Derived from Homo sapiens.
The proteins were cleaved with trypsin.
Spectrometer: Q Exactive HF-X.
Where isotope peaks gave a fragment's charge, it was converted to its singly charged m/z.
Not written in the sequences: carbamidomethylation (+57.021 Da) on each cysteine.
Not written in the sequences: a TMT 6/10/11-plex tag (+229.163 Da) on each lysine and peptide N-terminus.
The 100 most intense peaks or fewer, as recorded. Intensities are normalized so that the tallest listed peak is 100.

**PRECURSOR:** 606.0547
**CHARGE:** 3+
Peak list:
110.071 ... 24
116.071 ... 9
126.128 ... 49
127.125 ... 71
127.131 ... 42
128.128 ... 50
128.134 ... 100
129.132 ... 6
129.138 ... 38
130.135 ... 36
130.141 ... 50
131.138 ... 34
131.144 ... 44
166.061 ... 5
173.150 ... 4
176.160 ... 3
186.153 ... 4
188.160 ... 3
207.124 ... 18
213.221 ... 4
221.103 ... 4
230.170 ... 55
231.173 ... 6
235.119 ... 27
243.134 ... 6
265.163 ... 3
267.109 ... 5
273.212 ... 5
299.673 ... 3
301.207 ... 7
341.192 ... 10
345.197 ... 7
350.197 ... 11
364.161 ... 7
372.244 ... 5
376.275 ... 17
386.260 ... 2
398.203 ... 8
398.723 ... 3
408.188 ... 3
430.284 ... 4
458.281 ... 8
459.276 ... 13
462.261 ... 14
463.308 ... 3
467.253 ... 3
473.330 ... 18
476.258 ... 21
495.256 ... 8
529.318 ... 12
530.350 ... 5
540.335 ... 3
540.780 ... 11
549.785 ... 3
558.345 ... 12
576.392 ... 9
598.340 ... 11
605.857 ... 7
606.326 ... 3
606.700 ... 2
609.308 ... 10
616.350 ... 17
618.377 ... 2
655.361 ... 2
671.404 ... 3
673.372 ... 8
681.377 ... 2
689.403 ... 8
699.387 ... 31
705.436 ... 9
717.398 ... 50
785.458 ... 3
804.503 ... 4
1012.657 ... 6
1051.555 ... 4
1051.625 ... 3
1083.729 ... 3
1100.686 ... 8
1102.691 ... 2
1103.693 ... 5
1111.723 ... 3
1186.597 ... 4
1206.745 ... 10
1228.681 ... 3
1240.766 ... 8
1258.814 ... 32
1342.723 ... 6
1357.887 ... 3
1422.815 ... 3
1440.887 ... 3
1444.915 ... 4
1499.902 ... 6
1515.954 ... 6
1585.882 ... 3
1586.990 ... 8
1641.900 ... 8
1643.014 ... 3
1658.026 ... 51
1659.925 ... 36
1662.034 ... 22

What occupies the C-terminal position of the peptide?
The residue is lysine (K).

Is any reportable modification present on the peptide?
No, none to report.

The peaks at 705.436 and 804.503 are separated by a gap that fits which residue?
Between the peaks lies a gap of 99.067, matching valine (V), for which the residue mass is 99.068.

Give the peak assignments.
ion	m/z
y1	376.28
y3	576.39
y4	705.44
y5	804.50
y7	1258.81
y8	1357.89
y9	1444.92
y10	1515.95
b1	301.21
b2	372.24
b3	459.28
b4	558.35
b6	1012.66
b7	1111.72
b8	1240.77
b10	1440.89
b4-H2O	540.34
a1	273.21
a4	530.35
a7	1083.73
intact tag	230.17
reporter ion	126.13
reporter ion	127.13
reporter ion	127.13
reporter ion	128.13
reporter ion	128.13
reporter ion	129.13
reporter ion	129.14
reporter ion	130.14
reporter ion	130.14
reporter ion	131.14
reporter ion	131.14
intact tag 13C	231.17

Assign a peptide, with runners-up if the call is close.
1. AASVPKVETVK, probability 0.99

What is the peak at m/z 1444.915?
The ion y9 accounts for m/z 1444.915: the last 9 residues (SVPKVETVK), charge 1+.

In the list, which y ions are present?
y1, y3, y4, y5, y7, y8, y9 and y10.